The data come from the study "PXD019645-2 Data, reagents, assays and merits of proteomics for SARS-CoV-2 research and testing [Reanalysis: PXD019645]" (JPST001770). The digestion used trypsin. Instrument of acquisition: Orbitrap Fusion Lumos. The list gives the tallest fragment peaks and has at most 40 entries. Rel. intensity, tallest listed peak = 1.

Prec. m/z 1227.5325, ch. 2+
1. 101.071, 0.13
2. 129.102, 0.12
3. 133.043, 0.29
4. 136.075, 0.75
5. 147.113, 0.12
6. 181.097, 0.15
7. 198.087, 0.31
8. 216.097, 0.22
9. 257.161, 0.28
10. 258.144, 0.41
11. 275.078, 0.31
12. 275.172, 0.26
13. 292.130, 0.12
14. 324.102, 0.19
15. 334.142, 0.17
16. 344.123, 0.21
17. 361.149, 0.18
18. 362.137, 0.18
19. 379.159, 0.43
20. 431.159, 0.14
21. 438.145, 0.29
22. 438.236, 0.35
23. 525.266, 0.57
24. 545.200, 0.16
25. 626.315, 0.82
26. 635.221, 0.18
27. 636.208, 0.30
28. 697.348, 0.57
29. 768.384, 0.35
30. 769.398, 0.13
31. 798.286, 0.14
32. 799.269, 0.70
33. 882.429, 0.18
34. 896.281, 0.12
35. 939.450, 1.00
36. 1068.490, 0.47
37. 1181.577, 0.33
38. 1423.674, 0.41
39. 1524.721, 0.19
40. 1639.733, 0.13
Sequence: QSYC[Carbamidomethyl]NYNTGGQLEGNAATSYQK (99%)
PTMs: carbamidomethylation on C4
Chemical formula: C102H152N30O39S
Mass error: -2.0 ppm
Intensity explained: 90%
Bond coverage: 15 of 21
Neutral mass: 2453.050 Da
Matched peaks:
939.45,y9
626.32,y5
136.08,immonium Y
799.27,b6-NH3
525.27,y4
697.35,y6
1068.49,y10
379.16,b3
258.14,y2-NH3
1423.67,y14
438.24,y3
768.38,y7
1181.58,y11
275.08,int(C[Carbamidomethyl]N)
198.09,b2-H2O
636.21,b5-NH3
438.15,int(YC[Carbamidomethyl]N)
133.04,immonium C(cam)
257.16,y2-H2O
275.17,y2
216.10,b2
324.10,int(YC[Carbamidomethyl])
1524.72,y15
361.15,b3-H2O
362.14,b3-NH3
882.43,y8
635.22,b5-H2O
798.29,b6-H2O
101.07,a1
129.10,y1-H2O
147.11,y1
292.13,int(YQ)